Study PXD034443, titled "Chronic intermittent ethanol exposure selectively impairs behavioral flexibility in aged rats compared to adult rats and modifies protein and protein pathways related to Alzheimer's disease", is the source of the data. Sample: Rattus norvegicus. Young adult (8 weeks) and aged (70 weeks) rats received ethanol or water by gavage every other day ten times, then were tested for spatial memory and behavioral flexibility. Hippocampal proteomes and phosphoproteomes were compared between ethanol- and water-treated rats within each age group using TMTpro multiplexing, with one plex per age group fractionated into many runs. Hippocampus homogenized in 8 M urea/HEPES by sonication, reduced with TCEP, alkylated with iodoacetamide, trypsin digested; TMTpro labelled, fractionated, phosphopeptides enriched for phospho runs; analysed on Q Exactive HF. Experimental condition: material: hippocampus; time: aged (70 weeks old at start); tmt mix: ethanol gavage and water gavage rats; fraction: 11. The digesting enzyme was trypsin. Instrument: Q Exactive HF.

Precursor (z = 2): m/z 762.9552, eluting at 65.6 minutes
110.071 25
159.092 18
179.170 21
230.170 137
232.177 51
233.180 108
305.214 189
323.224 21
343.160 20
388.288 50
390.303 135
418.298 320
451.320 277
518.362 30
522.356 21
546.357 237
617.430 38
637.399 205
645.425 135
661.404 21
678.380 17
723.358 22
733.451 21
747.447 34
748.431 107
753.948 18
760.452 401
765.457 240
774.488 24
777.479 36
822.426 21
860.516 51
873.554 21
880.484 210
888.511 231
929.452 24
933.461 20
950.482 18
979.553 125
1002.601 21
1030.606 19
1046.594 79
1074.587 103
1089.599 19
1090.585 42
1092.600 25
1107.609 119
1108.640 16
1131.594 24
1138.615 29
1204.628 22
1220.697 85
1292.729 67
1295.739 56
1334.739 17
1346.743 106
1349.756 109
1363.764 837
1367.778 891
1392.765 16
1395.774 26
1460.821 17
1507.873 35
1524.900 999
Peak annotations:
451.320 y1
637.399 y2
765.457 y3
880.484 y4
979.553 y5
1107.609 y6
418.298 b1
546.357 b2
645.425 b3
760.452 b4
888.511 b5
1074.587 b6
747.447 y3-18
748.431 y3-17
1089.599 y6-18
1090.585 y6-17
390.303 a1
518.362 a2
617.430 a3
860.516 a5
1046.594 a6
753.948 precursor-18(2+)
1524.900 precursor
343.160 int QVD
159.092 imm W
305.214 intact tag
Candidate: (+304.21)-LQVDQWK(+304.21) - 0.99
Calculated mass: 1523.8957 Da
Intensity explained: 59%
Backbone bonds with an ion: 6 of 6
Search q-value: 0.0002
Neutral mass: 1523.896 Da
Residues whose order the peaks leave open: none